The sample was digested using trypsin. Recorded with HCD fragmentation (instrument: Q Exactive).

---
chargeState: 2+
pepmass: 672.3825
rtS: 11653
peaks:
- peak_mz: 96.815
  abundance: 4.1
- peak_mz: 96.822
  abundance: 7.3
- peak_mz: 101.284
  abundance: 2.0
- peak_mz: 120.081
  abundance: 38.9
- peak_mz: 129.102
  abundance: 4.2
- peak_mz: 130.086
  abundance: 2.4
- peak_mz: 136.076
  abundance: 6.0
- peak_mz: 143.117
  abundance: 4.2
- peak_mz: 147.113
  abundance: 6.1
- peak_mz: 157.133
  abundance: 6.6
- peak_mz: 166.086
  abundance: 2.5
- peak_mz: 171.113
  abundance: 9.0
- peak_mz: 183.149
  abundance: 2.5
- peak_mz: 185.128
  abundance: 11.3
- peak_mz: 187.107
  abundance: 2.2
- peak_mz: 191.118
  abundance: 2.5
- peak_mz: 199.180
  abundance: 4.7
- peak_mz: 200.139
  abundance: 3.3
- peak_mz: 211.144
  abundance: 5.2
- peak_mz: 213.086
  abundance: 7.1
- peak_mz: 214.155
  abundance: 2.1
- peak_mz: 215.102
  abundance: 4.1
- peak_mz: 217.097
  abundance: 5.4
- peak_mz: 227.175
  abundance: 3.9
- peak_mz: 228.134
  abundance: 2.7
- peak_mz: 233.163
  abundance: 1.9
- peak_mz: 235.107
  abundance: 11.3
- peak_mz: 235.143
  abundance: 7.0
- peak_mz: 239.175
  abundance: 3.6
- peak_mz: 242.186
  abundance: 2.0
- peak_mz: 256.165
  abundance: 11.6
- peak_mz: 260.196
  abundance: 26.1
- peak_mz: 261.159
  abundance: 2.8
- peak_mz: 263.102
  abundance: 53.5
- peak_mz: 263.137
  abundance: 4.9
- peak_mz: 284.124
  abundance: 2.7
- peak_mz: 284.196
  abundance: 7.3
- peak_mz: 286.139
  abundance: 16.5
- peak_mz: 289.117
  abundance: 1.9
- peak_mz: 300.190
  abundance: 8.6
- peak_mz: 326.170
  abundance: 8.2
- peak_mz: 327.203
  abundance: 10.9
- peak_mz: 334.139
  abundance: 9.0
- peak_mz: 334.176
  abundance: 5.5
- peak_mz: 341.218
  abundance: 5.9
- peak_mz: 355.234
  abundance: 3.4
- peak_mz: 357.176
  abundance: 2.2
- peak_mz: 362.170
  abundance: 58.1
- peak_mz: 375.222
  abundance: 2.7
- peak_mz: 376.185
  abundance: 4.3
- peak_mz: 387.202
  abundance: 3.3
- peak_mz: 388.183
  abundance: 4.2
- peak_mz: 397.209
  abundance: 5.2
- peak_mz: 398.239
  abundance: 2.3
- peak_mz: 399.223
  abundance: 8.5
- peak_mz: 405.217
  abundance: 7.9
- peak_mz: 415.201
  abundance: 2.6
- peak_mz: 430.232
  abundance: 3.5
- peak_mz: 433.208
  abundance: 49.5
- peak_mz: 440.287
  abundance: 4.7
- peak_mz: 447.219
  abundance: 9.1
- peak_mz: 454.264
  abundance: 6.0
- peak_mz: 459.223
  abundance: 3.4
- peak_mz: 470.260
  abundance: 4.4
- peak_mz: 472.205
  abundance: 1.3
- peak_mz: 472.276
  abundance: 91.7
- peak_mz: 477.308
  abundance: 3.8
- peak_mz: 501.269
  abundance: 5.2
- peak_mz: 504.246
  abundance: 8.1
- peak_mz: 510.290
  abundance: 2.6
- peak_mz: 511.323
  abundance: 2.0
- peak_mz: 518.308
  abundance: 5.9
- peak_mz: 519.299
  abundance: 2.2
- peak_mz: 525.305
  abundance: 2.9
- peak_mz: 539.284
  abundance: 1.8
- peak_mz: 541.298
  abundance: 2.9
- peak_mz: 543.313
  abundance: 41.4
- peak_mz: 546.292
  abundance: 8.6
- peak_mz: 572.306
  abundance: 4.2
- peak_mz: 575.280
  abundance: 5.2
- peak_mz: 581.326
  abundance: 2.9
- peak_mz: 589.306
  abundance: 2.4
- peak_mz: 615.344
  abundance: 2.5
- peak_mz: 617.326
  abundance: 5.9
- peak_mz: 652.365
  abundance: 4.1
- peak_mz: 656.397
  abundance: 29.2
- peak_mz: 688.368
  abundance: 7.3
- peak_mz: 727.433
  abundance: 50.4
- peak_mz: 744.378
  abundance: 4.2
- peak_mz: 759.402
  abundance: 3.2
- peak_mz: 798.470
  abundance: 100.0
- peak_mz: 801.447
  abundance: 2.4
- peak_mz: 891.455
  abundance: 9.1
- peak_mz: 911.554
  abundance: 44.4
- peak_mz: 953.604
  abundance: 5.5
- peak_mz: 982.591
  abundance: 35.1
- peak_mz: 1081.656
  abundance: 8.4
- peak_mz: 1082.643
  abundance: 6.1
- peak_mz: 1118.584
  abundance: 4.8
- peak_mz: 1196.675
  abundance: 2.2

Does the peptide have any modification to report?
Negative.

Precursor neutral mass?
The m/z less the proton mass (1.00728), all multiplied by 2, is 1342.750 Da.

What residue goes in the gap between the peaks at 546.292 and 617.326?
A gap of 71.034 fits alanine (A), residue mass 71.037.

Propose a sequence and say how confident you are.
{"FDVAIAALAPDLK": "99%"}

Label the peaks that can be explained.
| m/z | ion |
|---|---|
| 798.470 | y8 |
| 472.276 | y4 |
| 362.170 | b3 |
| 263.102 | b2 |
| 727.433 | y7 |
| 433.208 | b4 |
| 911.554 | y9 |
| 543.313 | y5 |
| 120.081 | F immonium |
| 982.591 | y10 |
| 656.397 | y6 |
| 260.196 | y2 |
| 286.139 | int(DVA) |
| 256.165 | int(AIA) |
| 235.107 | a2 |
| 185.128 | int(AI) |
| 327.203 | int(AIAA) |
| 171.113 | int(VA) |
| 546.292 | b5 |
| 399.223 | int(DVAI) |
| 1081.656 | y11 |
| 326.170 | int(PDL) |
| 688.368 | b7 |
| 284.196 | int(VAI) |
| 213.086 | int(PD) |
| 157.133 | int(AI-CO) |
| 147.113 | y1 |
| 454.264 | y4-H2O |
| 617.326 | b6 |
| 334.176 | a3 |
| 397.209 | int(LAPD) |
| 143.117 | int(VA-CO) |
| 129.102 | y1-H2O |
| 215.102 | int(DV) |
| 355.234 | int(VAIA) |
| 525.305 | y5-H2O |
| 284.124 | int(APD) |
| 375.222 | y3 |
| 415.201 | b4-H2O |
| 801.447 | b8 |
| 130.086 | y1-NH3 |
| 187.107 | int(DV-CO) |
| 242.186 | y2-H2O |
Further peaks fit a co-eluting peptide: LLNLFETELPR/2 at m/z 672.88, with b2 227.175, b3 341.218, y5 615.344, y7 891.455, y9 1118.584